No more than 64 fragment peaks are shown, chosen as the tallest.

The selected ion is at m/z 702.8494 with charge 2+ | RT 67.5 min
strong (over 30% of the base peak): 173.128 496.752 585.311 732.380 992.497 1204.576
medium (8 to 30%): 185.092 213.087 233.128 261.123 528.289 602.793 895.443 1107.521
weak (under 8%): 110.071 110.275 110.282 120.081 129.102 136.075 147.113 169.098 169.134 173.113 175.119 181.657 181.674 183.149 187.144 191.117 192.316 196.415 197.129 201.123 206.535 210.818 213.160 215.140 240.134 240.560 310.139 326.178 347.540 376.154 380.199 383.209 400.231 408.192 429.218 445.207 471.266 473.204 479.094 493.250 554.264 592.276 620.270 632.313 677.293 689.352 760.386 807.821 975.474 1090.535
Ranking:
1. TVPDPYFGGAGPAR	99%
PTMs: none | Elemental formula: C64H93N17O19 | Monoisotopic mass: 1403.6834 Da | Backbone bonds with an ion: 10 of 13 | Protein match: Cholesterol oxidase (choD, P9WMV9) | Residues: 175-188 | Precursor neutral mass: 1403.684 Da | Residues whose order the peaks leave open: T1-V2, G11-A13
Interpreted peaks:
| m/z | ion |
|---|---|
| 175.119 | y(1) |
| 400.231 | y(4) |
| 471.266 | y(5) |
| 528.289 | y(6) |
| 585.311 | y(7) |
| 732.380 | y(8) |
| 895.443 | y(9) |
| 992.497 | y(10) |
| 496.752 | y(10)(2+) |
| 1107.521 | y(11) |
| 554.264 | y(11)(2+) |
| 1204.576 | y(12) |
| 602.793 | y(12)(2+) |
| 201.123 | b(2) |
| 975.474 | y(10)-NH3 |
| 173.128 | a(2) |
| 169.098 | internal PA |
| 169.134 | internal VP-CO |
| 185.092 | internal PD-CO |
| 197.129 | internal VP |
| 213.087 | internal PD |
| 233.128 | internal PY-CO |
| 261.123 | internal PY |
| 310.139 | internal PDP |
| 376.154 | internal DPY |
| 408.192 | internal PYF |
| 473.204 | internal PDPY |
| 620.270 | internal PDPYF |
| 677.293 | internal PDPYFG |
| 120.081 | immonium F |
| 136.075 | immonium Y |

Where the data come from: Source species: Mycobacterium tuberculosis H37Rv. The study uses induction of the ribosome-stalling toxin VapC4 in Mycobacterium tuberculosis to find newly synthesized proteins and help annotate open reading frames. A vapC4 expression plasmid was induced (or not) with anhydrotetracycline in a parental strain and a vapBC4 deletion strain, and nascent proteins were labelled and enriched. The digestion used trypsin. The mass spectrometer used for acquisition was Orbitrap Eclipse.